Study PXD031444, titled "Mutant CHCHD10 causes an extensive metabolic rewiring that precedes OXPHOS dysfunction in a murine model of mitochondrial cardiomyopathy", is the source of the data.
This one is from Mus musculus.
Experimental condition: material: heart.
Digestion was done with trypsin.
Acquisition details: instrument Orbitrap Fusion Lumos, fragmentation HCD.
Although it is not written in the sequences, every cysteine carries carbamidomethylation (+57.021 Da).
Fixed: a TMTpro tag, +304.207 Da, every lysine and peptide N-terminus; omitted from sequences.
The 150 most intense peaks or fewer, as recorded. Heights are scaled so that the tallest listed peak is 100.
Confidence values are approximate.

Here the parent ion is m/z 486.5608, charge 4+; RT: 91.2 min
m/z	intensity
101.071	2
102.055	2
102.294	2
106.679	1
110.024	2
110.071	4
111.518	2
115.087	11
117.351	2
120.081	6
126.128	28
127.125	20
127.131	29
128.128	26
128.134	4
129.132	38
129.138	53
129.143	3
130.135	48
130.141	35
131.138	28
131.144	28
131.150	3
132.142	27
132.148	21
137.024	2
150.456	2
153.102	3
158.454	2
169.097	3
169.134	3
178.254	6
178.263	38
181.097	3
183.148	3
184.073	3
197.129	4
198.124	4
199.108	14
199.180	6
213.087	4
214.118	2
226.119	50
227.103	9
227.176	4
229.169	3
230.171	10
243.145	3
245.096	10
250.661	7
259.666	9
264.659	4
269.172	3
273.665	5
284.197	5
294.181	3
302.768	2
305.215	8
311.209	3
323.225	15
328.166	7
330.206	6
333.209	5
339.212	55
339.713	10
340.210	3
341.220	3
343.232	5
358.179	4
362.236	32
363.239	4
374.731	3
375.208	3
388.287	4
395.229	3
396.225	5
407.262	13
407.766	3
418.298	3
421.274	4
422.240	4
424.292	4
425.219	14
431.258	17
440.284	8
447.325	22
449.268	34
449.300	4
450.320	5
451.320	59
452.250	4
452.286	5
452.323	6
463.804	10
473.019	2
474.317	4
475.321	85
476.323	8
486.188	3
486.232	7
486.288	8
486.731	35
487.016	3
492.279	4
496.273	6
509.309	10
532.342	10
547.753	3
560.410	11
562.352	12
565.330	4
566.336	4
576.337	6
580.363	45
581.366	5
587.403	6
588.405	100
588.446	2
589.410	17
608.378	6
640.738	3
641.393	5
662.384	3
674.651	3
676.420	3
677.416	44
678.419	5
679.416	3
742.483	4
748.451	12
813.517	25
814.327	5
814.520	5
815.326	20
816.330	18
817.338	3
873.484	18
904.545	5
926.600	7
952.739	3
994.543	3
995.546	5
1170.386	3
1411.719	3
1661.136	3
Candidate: GLIPQLIGVAPEK
ID confidence: 0.50
Alternatives: GLLPQLLGVAPEK (0.50)
These differ only by I and L, which have the same mass.
Measured neutral mass: 1942.214 Da
Annotated peaks for the leading candidate: 451.320 is y1 | 580.363 is y2 | 677.416 is y3 | 339.212 is y3 2+ | 748.451 is y4 | 374.731 is y4 2+ | 904.545 is y6 | 339.713 is y10 4+ | 362.236 is b1 | 475.321 is b2 | 588.405 is b3 | 813.517 is b5 | 926.600 is b6 | 562.352 is y2-H2O | 330.206 is y3-H2O 2+ | 447.325 is a2 | 560.410 is a3 | 169.097 is int. AP | 198.124 is int. PQ-CO | 199.108 is int. PE-CO | 199.180 is int. LI-CO | 226.119 is int. PQ | 227.103 is int. PE | 227.176 is int. LI | 284.197 is int. LIG | 341.220 is int. IGVA | 452.286 is int. LIPQ | 509.309 is int. PQLIG | 608.378 is int. PQLIGV | 101.071 is imm. Q | 102.055 is imm. E | 305.215 is tag ion | 126.128 is reporter | 127.125 is reporter | 127.131 is reporter | 128.128 is reporter | 128.134 is reporter | 129.132 is reporter | 129.138 is reporter | 129.143 is reporter | 130.135 is reporter | 130.141 is reporter | 131.138 is reporter | 131.144 is reporter | 131.150 is reporter | 132.142 is reporter | 132.148 is reporter | 363.239 is b1 M+1 | 452.323 is y1 M+1 | 476.323 is b2 M+1 | 581.366 is y2 M+1 | 589.410 is b3 M+1 | 678.419 is y3 M+1 | 679.416 is y3 M+2 | 814.520 is b5 M+1